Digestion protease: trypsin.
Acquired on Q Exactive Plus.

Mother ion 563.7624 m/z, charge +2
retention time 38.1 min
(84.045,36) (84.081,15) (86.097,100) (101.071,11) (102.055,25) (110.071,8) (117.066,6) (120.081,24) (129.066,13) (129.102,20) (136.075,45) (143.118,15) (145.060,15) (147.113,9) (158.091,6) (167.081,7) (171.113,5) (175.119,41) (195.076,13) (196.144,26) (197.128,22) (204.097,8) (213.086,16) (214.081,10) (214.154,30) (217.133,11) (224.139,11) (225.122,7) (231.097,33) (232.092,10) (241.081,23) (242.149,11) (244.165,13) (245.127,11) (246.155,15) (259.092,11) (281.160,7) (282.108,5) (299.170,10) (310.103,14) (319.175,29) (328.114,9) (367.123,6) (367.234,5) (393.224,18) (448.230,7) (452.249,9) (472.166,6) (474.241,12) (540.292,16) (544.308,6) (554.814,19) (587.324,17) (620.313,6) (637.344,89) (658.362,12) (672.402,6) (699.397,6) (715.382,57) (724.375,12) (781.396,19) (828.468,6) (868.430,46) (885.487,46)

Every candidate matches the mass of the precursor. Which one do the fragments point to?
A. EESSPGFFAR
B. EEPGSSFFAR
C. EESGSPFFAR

Choice C, EESGSPFFAR.

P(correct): 0.99
Annotated peaks: immonium E-H2O = 84.045; a1 = 102.055; immonium F = 120.081; y1-NH3 = 158.091; y1 = 175.119; internal SGS-H2O = 214.081; a2 = 231.097; internal SGS = 232.092; b2-H2O = 241.081; y2 = 246.155; b2 = 259.092; y5^2 = 319.175; b3-H2O = 328.114; y3 = 393.224; b5-H2O = 472.166; y4 = 540.292; y5-NH3 = 620.313; y5 = 637.344; y6 = 724.375; y7 = 781.396; y8 = 868.430
Another precursor seems to contribute: QLGLGALNNAR, 2+, precursor 563.82. Ions: b2 = 242.149; b3 = 299.170; y4 = 474.241; y5 = 587.324; y6 = 658.362; y7 = 715.382; y8 = 828.468; y9 = 885.487